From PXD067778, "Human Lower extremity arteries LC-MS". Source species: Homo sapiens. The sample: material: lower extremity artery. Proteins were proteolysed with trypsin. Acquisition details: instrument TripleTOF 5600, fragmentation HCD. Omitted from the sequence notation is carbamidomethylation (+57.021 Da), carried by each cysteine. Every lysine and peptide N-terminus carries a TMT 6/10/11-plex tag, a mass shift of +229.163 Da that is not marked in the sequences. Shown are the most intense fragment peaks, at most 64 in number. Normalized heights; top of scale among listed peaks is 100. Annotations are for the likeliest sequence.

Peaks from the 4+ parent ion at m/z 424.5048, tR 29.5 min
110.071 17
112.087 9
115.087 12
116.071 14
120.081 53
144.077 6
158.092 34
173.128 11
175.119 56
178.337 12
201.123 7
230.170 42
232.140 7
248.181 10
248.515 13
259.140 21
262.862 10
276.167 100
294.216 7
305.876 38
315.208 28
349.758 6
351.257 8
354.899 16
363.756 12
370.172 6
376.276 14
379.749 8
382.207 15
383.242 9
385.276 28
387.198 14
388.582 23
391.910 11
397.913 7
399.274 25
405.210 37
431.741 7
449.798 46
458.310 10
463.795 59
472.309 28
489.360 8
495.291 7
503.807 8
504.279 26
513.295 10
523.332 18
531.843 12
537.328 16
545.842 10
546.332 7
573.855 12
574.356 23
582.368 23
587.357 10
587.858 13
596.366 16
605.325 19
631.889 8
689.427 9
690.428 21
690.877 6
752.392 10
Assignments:
175.119 → y_1 +R
276.167 → y_2 +T
405.210 → y_3 +E
504.279 → y_4 +V
605.325 → y_5 +T
752.392 → y_6 +F
294.216 → b_1++ +K
248.515 → b_2+++ +R
472.309 → b_4++ +AE
315.208 → b_4+++
545.842 → b_5++ +F
596.366 → b_6++ +T
397.913 → b_6+++
158.092 → y_1-NH3
259.140 → y_2-NH3
387.198 → y_3-H2O
363.756 → b_2-NH3++
399.274 → b_3-NH3++
463.795 → b_4-NH3++
537.328 → b_5-NH3++
587.357 → b_6-H2O++
587.858 → b_6-NH3++
173.128 → internal TV-CO
201.123 → internal TV
112.087 → immonium R-NH3
120.081 → immonium F
230.170 → whole tag
Peptide: KRAEFTVETR
Estimated probability: 99%
Lower-ranked matches: n/a
Modifications: only the fixed ones; Calculated mass: 1693.9881 Da; Error: +1.2 ppm; Backbone bonds with an ion: 8 of 9; From protein: Filamin-A (FLNA, P21333); Taxon: Homo sapiens; Stretches of unproven order: A3-E4